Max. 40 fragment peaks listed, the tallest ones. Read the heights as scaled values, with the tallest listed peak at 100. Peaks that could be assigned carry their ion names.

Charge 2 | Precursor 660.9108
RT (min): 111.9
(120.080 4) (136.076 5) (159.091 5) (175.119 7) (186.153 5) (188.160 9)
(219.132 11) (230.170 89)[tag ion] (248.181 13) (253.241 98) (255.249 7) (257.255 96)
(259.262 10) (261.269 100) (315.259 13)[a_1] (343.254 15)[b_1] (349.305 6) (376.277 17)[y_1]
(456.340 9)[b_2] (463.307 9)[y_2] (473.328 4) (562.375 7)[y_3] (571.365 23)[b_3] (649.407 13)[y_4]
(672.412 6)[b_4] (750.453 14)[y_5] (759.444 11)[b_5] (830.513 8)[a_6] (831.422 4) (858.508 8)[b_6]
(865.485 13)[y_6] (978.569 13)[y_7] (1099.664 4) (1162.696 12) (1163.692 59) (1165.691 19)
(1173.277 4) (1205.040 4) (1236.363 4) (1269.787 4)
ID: [TMT6plex]-LLDTSVSK[TMT6plex]
Confidence in the match: 99%
Precursor error: +0.3 ppm | Bonds covered: 7 of 7 | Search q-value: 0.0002 | Protein: Neurabin (MGAL_10B001781, A0A8B6DH68) | Order taken from the database: none

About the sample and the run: Organism: Mytilus galloprovincialis. Recorded for this sample: run type: fraction series; material: gills; mixed conditions: control, solvent control (acetone) and TDCPP 10 µg/L at 7 and 28 days; extract: high pH reversed-phase peptide fraction; fraction: fraction 6. The digesting enzyme was trypsin. The instrument in this experiment was LTQ Orbitrap Elite.